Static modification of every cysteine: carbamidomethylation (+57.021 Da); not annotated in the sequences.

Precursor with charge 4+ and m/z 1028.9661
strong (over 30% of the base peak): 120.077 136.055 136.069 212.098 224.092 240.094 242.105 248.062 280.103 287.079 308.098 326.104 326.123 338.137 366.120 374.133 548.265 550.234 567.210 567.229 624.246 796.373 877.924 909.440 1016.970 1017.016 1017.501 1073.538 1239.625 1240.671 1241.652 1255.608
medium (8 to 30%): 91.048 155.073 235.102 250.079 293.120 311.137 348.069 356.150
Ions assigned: 326.123 (y2), 550.234 (b4), 567.229 (y5), 624.246 (y6), 796.373 (b6), 909.440 (b7), 1016.970 (b17++), 1073.538 (b18++)
Possible identities: {"YDDRFVIPSSHREEVSDLYAEQGSCGLSFSGGPGSCF": "60%"}
Precursor neutral mass: 4111.835 Da

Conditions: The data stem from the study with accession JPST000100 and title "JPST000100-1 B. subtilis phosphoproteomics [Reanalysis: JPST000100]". Sample organism: Bacillus subtilis. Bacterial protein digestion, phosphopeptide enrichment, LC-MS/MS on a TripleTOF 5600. Conditions of this sample: extract: phosphopeptide enrichment. Proteolytic enzyme: trypsin. The peptides were measured on TripleTOF 5600.